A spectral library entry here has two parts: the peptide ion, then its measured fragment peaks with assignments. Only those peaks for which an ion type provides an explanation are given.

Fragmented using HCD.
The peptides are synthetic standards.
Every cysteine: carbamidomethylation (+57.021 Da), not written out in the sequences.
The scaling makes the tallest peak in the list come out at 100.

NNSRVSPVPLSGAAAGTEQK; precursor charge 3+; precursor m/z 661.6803
129.103 12 y1-H2O
147.112 8 y1
183.149 16 internal PL-CO
211.144 15 internal PL
298.176 8 internal PLS
369.182 7 b7-H2O^2
378.192 8 b7^2
427.728 10 b8^2
476.254 23 b9^2
556.293 6 y12-H2O^2
562.281 21 y5
565.296 51 y12^2
576.311 9 b11^2
595.818 9 b12-H2O^2
633.319 20 y6
640.339 12 b13^2
658.338 8 b6
675.862 7 b14^2
704.358 19 y7
775.398 9 y8
826.454 13 a8
832.415 23 y9
854.449 100 b8
919.450 40 y10
1129.600 16 y12
Reliability: 0.99